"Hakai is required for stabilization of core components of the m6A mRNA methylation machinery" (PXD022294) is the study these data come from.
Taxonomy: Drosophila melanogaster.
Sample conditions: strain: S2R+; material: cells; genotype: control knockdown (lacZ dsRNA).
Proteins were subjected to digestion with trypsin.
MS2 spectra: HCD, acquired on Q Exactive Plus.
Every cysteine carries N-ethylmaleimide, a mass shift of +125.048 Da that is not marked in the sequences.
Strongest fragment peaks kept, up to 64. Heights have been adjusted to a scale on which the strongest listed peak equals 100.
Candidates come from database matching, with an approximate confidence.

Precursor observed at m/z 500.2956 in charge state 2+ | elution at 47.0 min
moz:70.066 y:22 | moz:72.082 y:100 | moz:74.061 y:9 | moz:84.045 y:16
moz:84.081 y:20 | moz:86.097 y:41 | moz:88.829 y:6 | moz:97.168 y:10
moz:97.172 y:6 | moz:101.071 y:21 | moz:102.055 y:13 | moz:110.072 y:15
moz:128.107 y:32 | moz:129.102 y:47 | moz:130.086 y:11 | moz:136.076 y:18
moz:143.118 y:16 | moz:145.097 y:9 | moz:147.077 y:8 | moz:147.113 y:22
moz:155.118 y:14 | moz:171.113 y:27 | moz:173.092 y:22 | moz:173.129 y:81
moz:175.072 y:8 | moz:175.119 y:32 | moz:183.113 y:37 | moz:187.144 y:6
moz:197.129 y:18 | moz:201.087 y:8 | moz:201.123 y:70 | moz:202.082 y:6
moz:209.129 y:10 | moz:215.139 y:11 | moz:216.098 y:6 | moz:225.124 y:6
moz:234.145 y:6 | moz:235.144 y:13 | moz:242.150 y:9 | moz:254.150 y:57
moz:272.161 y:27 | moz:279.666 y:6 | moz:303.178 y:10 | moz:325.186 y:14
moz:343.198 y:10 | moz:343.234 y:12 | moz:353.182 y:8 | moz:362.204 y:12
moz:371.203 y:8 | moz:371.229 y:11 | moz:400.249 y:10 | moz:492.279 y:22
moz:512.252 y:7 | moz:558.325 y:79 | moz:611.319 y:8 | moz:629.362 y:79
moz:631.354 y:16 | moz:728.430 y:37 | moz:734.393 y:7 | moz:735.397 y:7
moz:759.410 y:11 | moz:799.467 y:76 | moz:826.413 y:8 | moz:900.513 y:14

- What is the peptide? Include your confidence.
  * VTAVAPVQSK [99%]

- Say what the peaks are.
  147.11 is y1 | 234.15 is y2 | 362.20 is y3 | 558.33 is y5 | 279.67 is y5 2+ | 629.36 is y6 | 728.43 is y7 | 799.47 is y8 | 900.51 is y9 | 201.12 is b2 | 272.16 is b3 | 371.23 is b4 | 129.10 is y1-H2O | 130.09 is y1-NH3 | 183.11 is b2-H2O | 254.15 is b3-H2O | 173.13 is a2 | 343.23 is a4 | 143.12 is internal AV-CO | 145.10 is internal TA-CO | 171.11 is internal AV | 173.09 is internal TA | 197.13 is internal PV | 216.10 is internal QS | 242.15 is internal AVA | 325.19 is internal PVQ | 343.20 is internal TAVA | 70.07 is Imm-P | 72.08 is Imm-V | 74.06 is Imm-T | 84.05 is Imm-Q-NH3 | 84.08 is Imm-K-NH3 | 101.07 is Imm-Q

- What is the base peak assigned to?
  m/z 72.082 is Imm-V: the immonium ion of valine.

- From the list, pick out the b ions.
  b2, b3 and b4.